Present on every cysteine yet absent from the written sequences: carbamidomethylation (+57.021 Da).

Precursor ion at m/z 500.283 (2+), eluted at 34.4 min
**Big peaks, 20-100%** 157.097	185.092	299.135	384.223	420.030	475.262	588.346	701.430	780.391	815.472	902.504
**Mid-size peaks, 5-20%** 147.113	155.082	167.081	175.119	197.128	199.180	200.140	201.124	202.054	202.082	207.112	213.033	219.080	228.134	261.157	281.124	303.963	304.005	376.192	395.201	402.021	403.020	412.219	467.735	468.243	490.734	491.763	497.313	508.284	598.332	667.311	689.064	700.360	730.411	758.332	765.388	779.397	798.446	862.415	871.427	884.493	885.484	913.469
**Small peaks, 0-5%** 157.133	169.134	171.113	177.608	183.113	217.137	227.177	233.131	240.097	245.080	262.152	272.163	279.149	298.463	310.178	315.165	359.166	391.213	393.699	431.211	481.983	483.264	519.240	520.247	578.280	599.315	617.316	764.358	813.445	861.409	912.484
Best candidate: PSNILVNSR
Conf.: firm, 99%
Modifications: none
Chemical formula: C42H74N14O14
Calculated mass: 998.5509 Da
Intensity explained: 58%
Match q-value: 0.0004
Observed mass: 998.551 Da
Order not fixed by the main ion series: none
Peak assignments: y5+ at 588.346, y8+ at 902.504, y7+ at 815.472, b3+ at 299.135, y4+ at 475.262, y6+ at 701.430, a4+ at 384.223, a2+ at 157.097, b2+ at 185.092, y3+ at 376.192, b3-H2O+ at 281.124, y1+ at 175.119, b4+ at 412.219, y8-NH3+ at 885.484, internal NI-CO at 200.140, y8-H2O+ at 884.493, internal SN at 202.082, internal NI at 228.134, y7-NH3+ at 798.446, internal IL-CO at 199.180, b2-H2O+ at 167.081, y3-NH3+ at 359.166, y2+ at 262.152, internal IL at 227.177, internal SNI at 315.165

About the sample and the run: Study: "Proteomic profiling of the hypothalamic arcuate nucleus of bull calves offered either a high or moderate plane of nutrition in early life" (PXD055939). Sample origin: Bos taurus. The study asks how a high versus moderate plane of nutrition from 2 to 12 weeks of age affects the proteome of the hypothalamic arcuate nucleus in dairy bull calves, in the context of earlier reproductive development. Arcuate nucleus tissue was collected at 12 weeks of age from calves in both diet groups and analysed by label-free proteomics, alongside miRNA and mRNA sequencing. Sample conditions: material: hypothalamic arcuate nucleus. The protein sample was treated with trypsin for digestion. The instrument was Q Exactive HF, and the fragmentation method was HCD.